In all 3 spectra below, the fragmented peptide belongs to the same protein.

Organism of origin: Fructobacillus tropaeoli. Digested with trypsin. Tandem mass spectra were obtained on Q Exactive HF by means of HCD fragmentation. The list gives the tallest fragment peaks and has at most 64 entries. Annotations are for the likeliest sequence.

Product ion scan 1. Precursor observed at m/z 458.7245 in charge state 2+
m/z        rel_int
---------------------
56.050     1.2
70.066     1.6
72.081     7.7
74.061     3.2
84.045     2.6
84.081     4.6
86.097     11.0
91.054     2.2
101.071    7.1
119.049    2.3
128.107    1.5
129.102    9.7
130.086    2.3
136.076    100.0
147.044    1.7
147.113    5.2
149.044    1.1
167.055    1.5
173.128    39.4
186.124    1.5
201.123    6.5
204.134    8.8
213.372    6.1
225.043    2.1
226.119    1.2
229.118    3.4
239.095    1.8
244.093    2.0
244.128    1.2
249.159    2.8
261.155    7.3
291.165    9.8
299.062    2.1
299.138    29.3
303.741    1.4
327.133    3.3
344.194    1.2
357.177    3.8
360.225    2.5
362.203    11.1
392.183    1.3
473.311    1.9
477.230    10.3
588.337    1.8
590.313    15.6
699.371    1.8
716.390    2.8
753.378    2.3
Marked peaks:
147.113: y1 +K
204.134: y2 +G
291.165: y3 +S
362.203: y4 +A
477.230: y5 +D
590.313: y6 +I
753.378: y7 +Y
327.133: b2 +YY
129.102: y1-H2O
130.086: y1-NH3
186.124: y2-H2O
344.194: y4-H2O
299.138: a2
229.118: ID internal
392.183: YID internal
84.081: immonium K-NH3
86.097: immonium L/I
136.076: immonium Y
Candidate: YYIDASGK 0.99
Probably co-isolated: TVQDLVNK, 2+, precursor 458.76. Ions: b2 201.123, y2 261.155, y3 360.225, y4 473.311, y5 588.337, y6 716.390

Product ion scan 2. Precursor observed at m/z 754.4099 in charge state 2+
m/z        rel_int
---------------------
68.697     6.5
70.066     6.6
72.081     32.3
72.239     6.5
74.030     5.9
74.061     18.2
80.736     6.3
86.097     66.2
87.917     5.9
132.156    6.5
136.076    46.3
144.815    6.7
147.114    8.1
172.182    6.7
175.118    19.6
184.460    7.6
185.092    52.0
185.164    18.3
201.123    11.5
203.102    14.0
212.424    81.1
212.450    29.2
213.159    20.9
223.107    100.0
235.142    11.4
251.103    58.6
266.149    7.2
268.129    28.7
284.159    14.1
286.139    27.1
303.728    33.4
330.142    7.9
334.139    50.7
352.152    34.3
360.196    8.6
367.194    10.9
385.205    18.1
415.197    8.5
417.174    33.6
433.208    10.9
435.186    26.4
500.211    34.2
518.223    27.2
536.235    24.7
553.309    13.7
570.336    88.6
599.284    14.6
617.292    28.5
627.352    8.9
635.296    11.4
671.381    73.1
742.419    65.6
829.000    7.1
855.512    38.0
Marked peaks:
175.118: y1 +R
360.196: y3 +AN
570.336: y5 +PL
671.381: y6 +T
742.419: y7 +A
855.512: y8 +L
251.103: b2 +SY
352.152: b3 +T
553.309: y5-NH3
334.139: b3-H2O
435.186: b4-H2O
536.235: b5-H2O
635.296: b6-H2O
223.107: a2
185.092: TT-H2O internal
185.164: VL-CO internal
201.123: TV internal
203.102: TT internal
213.159: VL internal
70.066: immonium P
72.081: immonium V
74.061: immonium T
86.097: immonium L/I
136.076: immonium Y
Candidate: SYTTTVLATPLANR 0.99

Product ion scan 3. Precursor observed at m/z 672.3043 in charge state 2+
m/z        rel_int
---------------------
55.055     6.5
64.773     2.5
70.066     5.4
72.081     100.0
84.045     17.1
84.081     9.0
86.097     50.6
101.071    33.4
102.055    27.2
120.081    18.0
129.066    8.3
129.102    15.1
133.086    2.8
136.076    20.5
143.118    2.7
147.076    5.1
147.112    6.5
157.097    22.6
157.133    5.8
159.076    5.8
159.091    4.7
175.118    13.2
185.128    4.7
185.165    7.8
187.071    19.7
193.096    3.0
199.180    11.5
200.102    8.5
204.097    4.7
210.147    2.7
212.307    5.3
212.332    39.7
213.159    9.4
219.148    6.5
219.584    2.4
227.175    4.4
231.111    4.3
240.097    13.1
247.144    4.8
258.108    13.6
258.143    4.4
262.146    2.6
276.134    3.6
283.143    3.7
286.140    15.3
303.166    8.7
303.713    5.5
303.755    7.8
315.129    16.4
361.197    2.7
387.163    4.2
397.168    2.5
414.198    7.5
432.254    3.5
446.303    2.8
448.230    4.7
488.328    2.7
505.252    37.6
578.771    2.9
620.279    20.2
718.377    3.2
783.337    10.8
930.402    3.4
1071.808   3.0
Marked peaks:
175.118: y1 +R
361.197: y2 +W
448.230: y3 +S
505.252: y4 +G
620.279: y5 +D
783.337: y6 +Y
930.402: y7 +F
157.097: b2 +VG
286.140: b3 +E
414.198: b4 +Q
397.168: b4-NH3
129.102: a2
258.143: a3
159.076: GE-CO internal
187.071: GE internal
240.097: EQ-H2O internal
258.108: EQ internal
276.134: QF internal
315.129: GEQ internal
72.081: immonium V
84.045: immonium E-H2O
101.071: immonium Q
102.055: immonium E
120.081: immonium F
136.076: immonium Y
159.091: immonium W
Candidate: VGEQFYDGSWR 0.99

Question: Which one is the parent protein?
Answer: Glucan-binding domain (YG repeat) (R53137_KAKDMLNK_00481, A0ABM9MR43).

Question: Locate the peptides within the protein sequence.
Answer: YYIDASGK (114-121), VGEQFYDGSWR (144-154), SYTTTVLATPLANR (586-599).

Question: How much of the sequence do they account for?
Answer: 33 of 703 residues; coverage 5%.